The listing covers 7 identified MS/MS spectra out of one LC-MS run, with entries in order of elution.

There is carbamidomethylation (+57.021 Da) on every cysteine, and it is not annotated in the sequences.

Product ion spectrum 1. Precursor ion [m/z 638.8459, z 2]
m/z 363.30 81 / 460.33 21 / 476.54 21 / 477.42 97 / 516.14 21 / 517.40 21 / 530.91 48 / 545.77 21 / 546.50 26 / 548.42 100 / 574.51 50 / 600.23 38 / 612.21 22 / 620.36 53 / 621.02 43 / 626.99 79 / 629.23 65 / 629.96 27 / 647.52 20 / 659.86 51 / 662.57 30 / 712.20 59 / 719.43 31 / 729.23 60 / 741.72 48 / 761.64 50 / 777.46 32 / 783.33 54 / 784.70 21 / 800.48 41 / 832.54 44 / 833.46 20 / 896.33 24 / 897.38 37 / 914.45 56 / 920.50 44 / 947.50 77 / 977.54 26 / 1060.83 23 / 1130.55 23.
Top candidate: TDIDANVANPLK(+6) (prob. 0.99)
Chemical formula: C48[13C]6H91N15O20
Calculated monoisotopic mass: 1275.6766 Da
Stretches of unproven order: T1-D2, P10-K12
Matched peaks:
548.42: y5
477.42: y4
363.30: y3
947.50: y9
729.23: b7
914.45: b9
761.64: y7
530.91: y10²⁺
832.54: y8
800.48: b8
629.96: precursor-H2O²⁺
896.33: b9-H2O
1060.83: y10
612.21: b6-H2O
516.14: b5
460.33: y4-NH3
833.46: y8+i
647.52: y6

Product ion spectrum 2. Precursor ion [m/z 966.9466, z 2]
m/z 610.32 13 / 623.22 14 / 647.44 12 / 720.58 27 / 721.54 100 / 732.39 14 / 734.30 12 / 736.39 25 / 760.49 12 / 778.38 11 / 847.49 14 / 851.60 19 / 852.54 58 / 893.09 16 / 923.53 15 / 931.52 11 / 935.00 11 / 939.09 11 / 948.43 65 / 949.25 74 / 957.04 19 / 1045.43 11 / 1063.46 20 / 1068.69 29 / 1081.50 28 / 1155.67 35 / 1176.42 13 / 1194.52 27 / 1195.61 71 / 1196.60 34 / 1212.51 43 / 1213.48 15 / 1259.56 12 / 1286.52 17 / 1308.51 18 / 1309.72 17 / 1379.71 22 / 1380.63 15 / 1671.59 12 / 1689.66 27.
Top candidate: EITSSEMSSEMPSSSLPK(+6) (prob. 0.90)
Chemical formula: C72[13C]6H131N19O33S2
Calculated monoisotopic mass: 1931.8799 Da
Stretches of unproven order: E1-E6, S9-E10, P12-K18
Matched peaks:
721.54: y7
852.54: y8
1212.51: b11
1155.67: y11
1068.69: y10
1081.50: b10
1194.52: b11-H2O
1063.46: b10-H2O
1213.48: b11+i
847.49: b8-H2O
760.49: b7-H2O
647.44: b6
778.38: b7

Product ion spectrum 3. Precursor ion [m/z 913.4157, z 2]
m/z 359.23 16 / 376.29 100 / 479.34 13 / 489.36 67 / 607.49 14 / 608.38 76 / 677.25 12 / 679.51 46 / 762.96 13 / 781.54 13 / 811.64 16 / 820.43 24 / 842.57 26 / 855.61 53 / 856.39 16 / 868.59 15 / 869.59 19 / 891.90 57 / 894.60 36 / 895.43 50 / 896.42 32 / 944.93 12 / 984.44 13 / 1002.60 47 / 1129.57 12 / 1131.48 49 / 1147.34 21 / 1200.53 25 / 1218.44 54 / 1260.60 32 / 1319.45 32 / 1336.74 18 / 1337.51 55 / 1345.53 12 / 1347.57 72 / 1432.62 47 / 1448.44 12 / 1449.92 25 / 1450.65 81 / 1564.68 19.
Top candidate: VSYESEECYALINDK(+6) (prob. 0.99)
Chemical formula: C72[13C]6H118N18O30S
Calculated monoisotopic mass: 1824.8183 Da
Stretches of unproven order: V1-S2, Y3-E4, L11-K15
Matched peaks:
608.38: y5
1347.57: y11
1218.44: b10
1131.48: y9
1002.60: y8
679.51: y6
1260.60: y10
842.57: y7
1200.53: b10-H2O
820.43: y13²⁺
1147.34: b9
811.64: y13-H2O²⁺
984.44: b8
479.34: b4
1129.57: b9-H2O
677.25: b6-H2O

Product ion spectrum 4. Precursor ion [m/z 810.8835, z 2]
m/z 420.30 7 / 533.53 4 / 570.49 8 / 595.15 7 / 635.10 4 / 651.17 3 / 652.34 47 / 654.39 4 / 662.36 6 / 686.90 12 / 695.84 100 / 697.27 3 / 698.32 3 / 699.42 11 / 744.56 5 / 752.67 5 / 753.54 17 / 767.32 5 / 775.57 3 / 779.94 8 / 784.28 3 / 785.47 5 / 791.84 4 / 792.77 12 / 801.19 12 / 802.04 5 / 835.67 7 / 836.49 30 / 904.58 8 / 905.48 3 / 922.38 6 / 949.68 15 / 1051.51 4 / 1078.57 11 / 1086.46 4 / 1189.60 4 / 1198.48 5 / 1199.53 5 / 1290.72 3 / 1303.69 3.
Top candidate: DDSPQEIHEFLER(+6) (prob. 0.99)
Chemical formula: C63[13C]6H103N19O26
Calculated monoisotopic mass: 1619.7523 Da
Stretches of unproven order: P4-Q5, L11-R13
Matched peaks:
695.84: y11²⁺
652.34: y10²⁺
836.49: y6
753.54: y12²⁺
949.68: y7
686.90: y11-H2O²⁺
699.42: y5
1078.57: y8
570.49: y4
904.58: b8-H2O
922.38: b8
1198.48: b10
785.47: b7
767.32: b7-H2O
1199.53: b10+i
1051.51: b9
654.39: b6-H2O
1189.60: y9-NH3
1303.69: y10

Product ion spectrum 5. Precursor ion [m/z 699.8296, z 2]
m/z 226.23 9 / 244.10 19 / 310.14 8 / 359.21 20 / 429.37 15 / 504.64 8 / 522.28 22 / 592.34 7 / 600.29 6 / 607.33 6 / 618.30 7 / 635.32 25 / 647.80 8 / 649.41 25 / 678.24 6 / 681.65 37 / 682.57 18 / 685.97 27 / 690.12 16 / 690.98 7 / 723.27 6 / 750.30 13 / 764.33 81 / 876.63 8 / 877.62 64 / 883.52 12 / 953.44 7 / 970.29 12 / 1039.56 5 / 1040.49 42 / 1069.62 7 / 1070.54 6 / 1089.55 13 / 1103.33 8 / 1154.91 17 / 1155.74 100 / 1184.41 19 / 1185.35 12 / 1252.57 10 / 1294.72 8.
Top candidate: NEDYIDGYLYK(+6) (prob. 0.99)
Chemical formula: C58[13C]6H89N13O22
Calculated monoisotopic mass: 1397.6446 Da
Stretches of unproven order: N1-E2, L9-K11
Matched peaks:
1155.74: y9
764.33: y6
877.62: y7
1040.49: y8
649.41: y5
635.32: b5
522.28: b4
359.21: b3
244.10: b2
429.37: y3
750.30: b6
970.29: b8
226.23: b2-H2O
618.30: b5-NH3
953.44: b8-NH3
592.34: y4
607.33: a5

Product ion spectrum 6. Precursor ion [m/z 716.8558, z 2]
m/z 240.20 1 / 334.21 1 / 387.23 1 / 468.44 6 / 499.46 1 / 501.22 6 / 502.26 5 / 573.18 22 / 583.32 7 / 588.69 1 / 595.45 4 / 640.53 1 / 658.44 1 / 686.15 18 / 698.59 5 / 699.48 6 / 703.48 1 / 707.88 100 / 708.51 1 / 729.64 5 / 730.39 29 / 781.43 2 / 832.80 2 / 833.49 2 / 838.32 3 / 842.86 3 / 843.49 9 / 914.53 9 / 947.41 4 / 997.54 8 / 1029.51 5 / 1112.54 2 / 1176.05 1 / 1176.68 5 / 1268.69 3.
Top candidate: QQFDAIFDSLDK(+6) (prob. 0.99)
Chemical formula: C58[13C]6H95N15O22
Calculated monoisotopic mass: 1431.6977 Da
Stretches of unproven order: S9-K12
Matched peaks:
707.88: precursor-H2O²⁺
730.39: y6
573.18: b5-NH3
843.49: y7
914.53: y8
583.32: y5
468.44: y4
501.22: b4-H2O
1176.68: y10
1029.51: y9
947.41: b8-H2O
387.23: b3-NH3

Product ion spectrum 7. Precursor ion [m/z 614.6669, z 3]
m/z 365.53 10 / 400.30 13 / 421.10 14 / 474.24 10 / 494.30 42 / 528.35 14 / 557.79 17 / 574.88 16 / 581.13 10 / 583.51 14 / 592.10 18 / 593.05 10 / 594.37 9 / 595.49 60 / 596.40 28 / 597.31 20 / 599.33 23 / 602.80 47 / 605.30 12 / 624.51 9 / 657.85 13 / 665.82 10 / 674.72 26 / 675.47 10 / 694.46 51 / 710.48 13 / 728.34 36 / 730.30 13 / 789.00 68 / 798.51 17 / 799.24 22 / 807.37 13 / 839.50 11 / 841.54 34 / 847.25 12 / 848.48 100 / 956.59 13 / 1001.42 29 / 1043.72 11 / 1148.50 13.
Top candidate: VESIVAEASDFVTEVLK(+6) (prob. 0.99)
Chemical formula: C76[13C]6H134N18O29
Calculated monoisotopic mass: 1840.9765 Da
Stretches of unproven order: V1-E2, S3-V5, E14-V15, L16-K17
Matched peaks:
789.00: b15²⁺
595.49: y5
694.46: y6
494.30: y4
728.34: b7
841.54: y7
1001.42: b10
596.40: y5+i
674.72: b13²⁺
599.33: b6
798.51: y15-H2O²⁺
557.79: y10²⁺
574.88: b11²⁺
528.35: b5
807.37: y15²⁺
1148.50: b11
657.85: y12²⁺
956.59: y8
400.30: b8²⁺
730.30: b14-H2O²⁺
665.82: b13-H2O²⁺
624.51: b12²⁺

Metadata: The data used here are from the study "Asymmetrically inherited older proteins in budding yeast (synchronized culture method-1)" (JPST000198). Derived from Saccharomyces cerevisiae. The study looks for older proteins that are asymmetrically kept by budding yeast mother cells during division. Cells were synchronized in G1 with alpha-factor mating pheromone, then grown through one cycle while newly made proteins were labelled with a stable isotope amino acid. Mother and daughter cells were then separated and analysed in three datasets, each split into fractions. Conditions of this sample: material: mother cells; treatment: alpha-factor synchronization; time: one cell cycle after G1 release; fraction: fraction 2. Peptides were produced with trypsin as the protease. The measurements were made on LTQ Orbitrap. MS2 resolution: low (0.5 m/z tolerance).